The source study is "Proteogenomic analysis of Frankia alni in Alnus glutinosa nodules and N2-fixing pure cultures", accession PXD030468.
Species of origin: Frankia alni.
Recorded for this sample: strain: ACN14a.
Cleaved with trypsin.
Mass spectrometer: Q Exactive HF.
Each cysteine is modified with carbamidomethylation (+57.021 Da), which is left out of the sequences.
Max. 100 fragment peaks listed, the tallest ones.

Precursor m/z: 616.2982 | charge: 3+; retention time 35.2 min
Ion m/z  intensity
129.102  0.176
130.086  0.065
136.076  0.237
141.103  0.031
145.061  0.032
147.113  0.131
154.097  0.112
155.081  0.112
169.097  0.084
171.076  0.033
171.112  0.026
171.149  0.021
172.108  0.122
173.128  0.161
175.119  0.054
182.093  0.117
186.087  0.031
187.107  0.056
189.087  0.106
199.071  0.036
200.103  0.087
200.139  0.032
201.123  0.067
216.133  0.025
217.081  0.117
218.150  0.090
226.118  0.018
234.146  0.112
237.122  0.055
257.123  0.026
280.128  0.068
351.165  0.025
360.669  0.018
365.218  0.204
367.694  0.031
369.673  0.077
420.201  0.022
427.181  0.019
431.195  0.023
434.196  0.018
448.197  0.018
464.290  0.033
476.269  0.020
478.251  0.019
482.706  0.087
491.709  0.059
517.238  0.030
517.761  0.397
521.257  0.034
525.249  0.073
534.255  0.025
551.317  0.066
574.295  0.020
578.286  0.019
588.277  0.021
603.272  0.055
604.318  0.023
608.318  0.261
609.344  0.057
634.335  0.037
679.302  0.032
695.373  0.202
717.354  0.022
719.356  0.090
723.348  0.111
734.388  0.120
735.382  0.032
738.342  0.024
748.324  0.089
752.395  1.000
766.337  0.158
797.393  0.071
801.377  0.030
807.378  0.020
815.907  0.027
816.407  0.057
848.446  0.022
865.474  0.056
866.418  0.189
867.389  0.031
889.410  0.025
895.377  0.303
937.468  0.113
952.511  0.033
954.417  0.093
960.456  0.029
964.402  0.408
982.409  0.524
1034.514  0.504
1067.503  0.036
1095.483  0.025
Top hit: SEERTYESIGSGSVFAK - 99%
Modifications: none
Elemental formula: C79H123N21O30
Error: -0.9 ppm
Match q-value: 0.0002
Source protein: Proteasome subunit beta (prcB, Q0RLT7)
Taxon: Frankia alni
Precursor neutral mass: 1845.873 Da
Order not shown by the fragments: S1-E2, E3-T5, S11-G12
Fragment assignments: y1-18 129.102, y1-17 130.086, imm(Y) 136.076, int. GS 145.061, y1 147.113, int. SV-18 169.097, int. IG 171.112, int. SV 187.107, a2 189.087, b2-18 199.071, y2-18 200.139, y2-17 201.123, b2 217.081, y2 218.150, y3 365.218, y8-18(2+) 367.694, b7(2+) 448.197, y4 464.290, b8-18(2+) 482.706, b8(2+) 491.709, y5 551.317, b5 603.272, y7 695.373, y8-18 734.388, a6 738.342, b6-18 748.324, y8 752.395, b6 766.337, y15(2+) 815.907, y9-17 848.446, y9 865.474, a7 867.389, b7 895.377, y10 952.511, a8 954.417, b8-18 964.402, b8 982.409, a9 1067.503, b9 1095.483